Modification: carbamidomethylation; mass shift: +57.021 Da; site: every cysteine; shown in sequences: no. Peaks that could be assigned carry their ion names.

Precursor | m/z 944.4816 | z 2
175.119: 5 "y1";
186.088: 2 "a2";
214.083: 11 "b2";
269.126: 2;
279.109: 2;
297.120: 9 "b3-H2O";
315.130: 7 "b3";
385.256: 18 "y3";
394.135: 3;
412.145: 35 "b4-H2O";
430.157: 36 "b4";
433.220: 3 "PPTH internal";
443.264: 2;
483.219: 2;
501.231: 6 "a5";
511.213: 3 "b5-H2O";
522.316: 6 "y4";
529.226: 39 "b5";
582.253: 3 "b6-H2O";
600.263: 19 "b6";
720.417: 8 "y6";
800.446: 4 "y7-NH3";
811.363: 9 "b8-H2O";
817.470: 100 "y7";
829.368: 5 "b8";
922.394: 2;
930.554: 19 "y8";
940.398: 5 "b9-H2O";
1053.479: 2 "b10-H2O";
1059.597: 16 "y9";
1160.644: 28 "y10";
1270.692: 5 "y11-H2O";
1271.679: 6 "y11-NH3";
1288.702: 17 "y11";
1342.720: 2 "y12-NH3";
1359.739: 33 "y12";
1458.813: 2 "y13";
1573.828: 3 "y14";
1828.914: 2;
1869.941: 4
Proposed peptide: (+27.99)-NATDVAQTELPPTHPIR
Estimated probability: 90%
Close rivals: nothing close
Monoisotopic mass: 1886.9486 Da; Matched intensity: 96%; Cleavages seen: 13 of 16

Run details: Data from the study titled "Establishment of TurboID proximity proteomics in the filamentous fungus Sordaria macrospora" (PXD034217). Species: Sordaria macrospora. Sample details: material: mycelium; medium: Sordaria Westergaard's medium with 50 nM biotin and 40 mg/L arginine; time: 4 days growth; treatment: biotin boost 10 µM, 30 min; extract: biotin affinity purification (Strep-Tactin). For digestion, trypsin was used. The data come from Q Exactive HF. Note that fragments of known charge are reported as if singly charged.